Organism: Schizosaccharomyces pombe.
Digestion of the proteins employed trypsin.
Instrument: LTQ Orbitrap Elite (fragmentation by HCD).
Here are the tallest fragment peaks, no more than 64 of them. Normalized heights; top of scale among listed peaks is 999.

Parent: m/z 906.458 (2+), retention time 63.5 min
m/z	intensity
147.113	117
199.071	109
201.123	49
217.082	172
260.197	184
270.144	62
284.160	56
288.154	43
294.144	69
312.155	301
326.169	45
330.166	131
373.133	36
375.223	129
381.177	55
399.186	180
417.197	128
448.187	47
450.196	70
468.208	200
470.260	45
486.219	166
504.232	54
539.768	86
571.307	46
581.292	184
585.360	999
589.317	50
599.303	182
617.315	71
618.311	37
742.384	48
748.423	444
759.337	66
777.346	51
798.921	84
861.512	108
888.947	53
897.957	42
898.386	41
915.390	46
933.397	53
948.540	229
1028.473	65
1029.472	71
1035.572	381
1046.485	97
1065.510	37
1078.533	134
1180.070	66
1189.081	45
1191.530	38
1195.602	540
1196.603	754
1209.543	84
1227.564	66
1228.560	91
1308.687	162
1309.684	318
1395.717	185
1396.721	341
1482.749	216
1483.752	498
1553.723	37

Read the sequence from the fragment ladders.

The precursor appears at m/z 906.458 with charge 2+; its neutral mass is 1810.901 Da.

y ladder, read from the C-terminal end, beginning with water plus a proton (19.018):
y1 147.113: +128.095 = K
y2 260.197: +113.084 = L/I
y3 375.223: +115.026 = D
y5 585.360: +210.137 = a gap (could be L/I + P, in either order)
y6 748.423: +163.063 = Y
y7 861.512: +113.089 = L/I
y8 948.540: +87.028 = S
y9 1035.572: +87.032 = S
y10 1195.602: +160.030 = C(+57.02)
y11 1308.687: +113.085 = L/I
y12 1395.717: +87.030 = S
y13 1482.749: +87.032 = S
The gap from the last y ion to the whole peptide (MH+) is 329.16, which corresponds to an unread stretch

Series: b; read from: N-terminus; start: a proton (1.007):
b2 217.082: +216.075 = a gap (could be D + T, or E + S, in either order)
b3 330.166: +113.084 = L/I
b4 417.197: +87.031 = S
b5 504.232: +87.035 = S
b6 617.315: +113.083 = L/I
b7 777.346: +160.031 = C(+57.02)
b(n) 1227.564: +450.218 = an unread stretch

Result: [gap 216.075]LSSLC(+57.02)SSLY[gap 210.137]DLK, incomplete where a mass is shown. L is written for L/I.

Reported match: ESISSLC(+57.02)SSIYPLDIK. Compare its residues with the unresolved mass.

ES accounts for the 216.075 gap (calc. 216.075).
PL accounts for the 210.137 gap (calc. 210.137).
Calculated mass 1810.902 Da; observed 1810.901 Da.

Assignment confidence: 99%
Assigned peaks: 147.113 is y1; 199.071 is b2-H2O; 201.123 is internal SI; 217.082 is b2; 260.197 is y2; 270.144 is internal SIS-H2O; 288.154 is internal SIS; 312.155 is b3-H2O; 326.169 is internal PLD; 330.166 is b3; 375.223 is y3; 399.186 is b4-H2O; 417.197 is b4; 448.187 is internal SSLC(+57.02); 486.219 is b5-H2O; 504.232 is b5; 585.360 is y5; 589.317 is a6; 599.303 is b6-H2O; 617.315 is b6; 748.423 is y6; 759.337 is b7-H2O; 777.346 is b7; 861.512 is y7; 933.397 is b9-H2O; 948.540 is y8; 1035.572 is y9; 1046.485 is b10-H2O; 1195.602 is y10; 1196.603 is y10 13C; 1209.543 is b11-H2O; 1227.564 is b11; 1228.560 is b11 13C; 1308.687 is y11; 1395.717 is y12; 1482.749 is y13